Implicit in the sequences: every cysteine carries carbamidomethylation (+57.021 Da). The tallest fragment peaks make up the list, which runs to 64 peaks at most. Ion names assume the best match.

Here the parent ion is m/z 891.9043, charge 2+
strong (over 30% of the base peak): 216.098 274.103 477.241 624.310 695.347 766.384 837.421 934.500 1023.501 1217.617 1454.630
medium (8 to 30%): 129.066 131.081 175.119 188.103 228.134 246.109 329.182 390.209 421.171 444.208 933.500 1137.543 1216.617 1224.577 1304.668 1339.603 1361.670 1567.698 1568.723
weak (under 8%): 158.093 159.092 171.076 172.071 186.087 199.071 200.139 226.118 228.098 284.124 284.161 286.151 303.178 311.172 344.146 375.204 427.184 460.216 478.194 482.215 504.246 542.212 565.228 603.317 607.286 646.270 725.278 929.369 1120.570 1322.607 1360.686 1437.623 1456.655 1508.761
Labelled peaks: 175.119 = y1 +R; 303.178 = y2 +Q; 390.209 = y3 +S; 477.241 = y4 +S; 624.310 = y5 +F; 695.347 = y6 +A; 766.384 = y7 +A; 837.421 = y8 +A; 1023.501 = y9 +W; 1137.543 = y10 +N; 1224.577 = y11 +S; 1339.603 = y12 +D; 1454.630 = y13 +D; 216.098 = b2 +TN; 329.182 = b3 +L; 444.208 = b4 +D; 646.270 = b6 +DS; 158.093 = y1-NH3; 286.151 = y2-NH3; 460.216 = y4-NH3; 607.286 = y5-NH3; 199.071 = b2-NH3; 311.172 = b3-H2O; 427.184 = b4-NH3; 542.212 = b5-NH3; 929.369 = b8-NH3; 188.103 = a2; 200.139 = int(NL-CO); 228.134 = int(NL); 344.146 = int(LDD); 159.092 = imm. W
Assignment: TNLDDSNWAAAFSSQR (99%)
Chemical formula: C75H111N23O28; Share of listed intensity explained: 67%; Bonds covered: 14 of 15; Taxon: Homo sapiens; Precursor neutral mass: 1781.794 Da

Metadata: Source species: Homo sapiens. Sample details: clinical group: histologically normal; time: adult; material: monocytes; extract: basic reversed-phase peptide fractionation; method: basic reversed-phase fractionation, LTQ Orbitrap Elite; fraction: 12. MS2 fragmentation method: HCD.